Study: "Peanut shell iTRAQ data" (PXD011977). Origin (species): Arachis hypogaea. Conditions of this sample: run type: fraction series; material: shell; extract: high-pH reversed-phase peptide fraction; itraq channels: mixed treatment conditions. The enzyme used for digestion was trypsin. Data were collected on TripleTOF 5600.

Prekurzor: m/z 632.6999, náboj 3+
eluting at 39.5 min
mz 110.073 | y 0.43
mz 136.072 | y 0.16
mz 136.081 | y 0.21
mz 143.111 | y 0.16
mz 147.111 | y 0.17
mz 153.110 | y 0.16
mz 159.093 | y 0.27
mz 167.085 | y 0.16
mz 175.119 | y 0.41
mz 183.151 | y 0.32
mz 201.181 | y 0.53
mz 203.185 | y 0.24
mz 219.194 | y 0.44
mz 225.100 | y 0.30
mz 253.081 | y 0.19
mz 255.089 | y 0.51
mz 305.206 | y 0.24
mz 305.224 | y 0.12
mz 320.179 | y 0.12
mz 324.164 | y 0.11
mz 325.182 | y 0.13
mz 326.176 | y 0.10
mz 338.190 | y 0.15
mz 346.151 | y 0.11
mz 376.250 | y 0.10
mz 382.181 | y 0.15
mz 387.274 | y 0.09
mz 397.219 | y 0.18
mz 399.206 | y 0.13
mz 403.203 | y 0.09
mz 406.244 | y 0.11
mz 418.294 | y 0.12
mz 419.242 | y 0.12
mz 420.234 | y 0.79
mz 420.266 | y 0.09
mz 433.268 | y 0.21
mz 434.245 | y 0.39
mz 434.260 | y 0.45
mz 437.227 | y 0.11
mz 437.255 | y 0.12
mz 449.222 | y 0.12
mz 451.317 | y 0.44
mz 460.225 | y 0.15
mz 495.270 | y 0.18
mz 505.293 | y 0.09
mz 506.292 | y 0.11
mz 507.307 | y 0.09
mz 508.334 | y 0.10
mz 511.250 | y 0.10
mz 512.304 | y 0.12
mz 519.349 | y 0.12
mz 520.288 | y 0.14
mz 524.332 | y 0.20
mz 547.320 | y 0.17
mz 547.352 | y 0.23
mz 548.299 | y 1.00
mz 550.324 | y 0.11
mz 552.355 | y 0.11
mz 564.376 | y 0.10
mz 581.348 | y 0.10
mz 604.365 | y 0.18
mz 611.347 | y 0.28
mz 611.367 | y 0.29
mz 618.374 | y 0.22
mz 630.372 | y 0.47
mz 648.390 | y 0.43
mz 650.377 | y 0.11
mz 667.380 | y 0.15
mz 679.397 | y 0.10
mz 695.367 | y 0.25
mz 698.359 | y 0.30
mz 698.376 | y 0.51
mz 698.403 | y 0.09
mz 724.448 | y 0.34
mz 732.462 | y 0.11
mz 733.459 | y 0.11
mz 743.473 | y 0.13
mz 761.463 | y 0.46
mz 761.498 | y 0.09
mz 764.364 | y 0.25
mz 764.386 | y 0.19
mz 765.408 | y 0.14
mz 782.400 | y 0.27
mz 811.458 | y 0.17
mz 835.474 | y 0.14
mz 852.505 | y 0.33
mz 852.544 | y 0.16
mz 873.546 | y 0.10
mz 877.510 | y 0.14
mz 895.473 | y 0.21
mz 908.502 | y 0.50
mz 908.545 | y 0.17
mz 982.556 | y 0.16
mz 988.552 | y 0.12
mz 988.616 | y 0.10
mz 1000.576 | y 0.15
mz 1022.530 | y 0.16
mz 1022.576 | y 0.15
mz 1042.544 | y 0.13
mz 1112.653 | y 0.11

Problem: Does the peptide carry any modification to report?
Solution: Yes. Present: an iTRAQ 8-plex tag on the N-terminus.

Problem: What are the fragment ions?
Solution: 175.119 = y(1), 399.206 = y(3), 512.304 = y(4), 698.376 = y(5), 811.458 = y(6), 908.502 = y(7), 434.260 = b(1), 648.390 = b(3), 761.463 = b(4), 988.616 = b(6), 382.181 = y(3)-NH3, 495.270 = y(4)-NH3, 397.219 = y(6)-H2O 2+, 630.372 = b(3)-H2O, 743.473 = b(4)-H2O, 852.505 = b(12)-H2O 2+, 519.349 = a(2), 437.227 = internal WIH, 110.073 = imm(H), 159.093 = imm(W)

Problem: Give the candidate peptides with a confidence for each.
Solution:
1. [+304.2054]-EITLLNPIWIHSR, probability 0.99

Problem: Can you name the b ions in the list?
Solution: b1, b3, b4 and b6.

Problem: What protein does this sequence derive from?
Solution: Phytochrome (phyB, A0A109NWZ2), residues 179 to 191.

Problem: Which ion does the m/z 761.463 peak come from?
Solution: The m/z 761.463 peak is b(4), meaning the first 4 residues (EITL), charge 1+.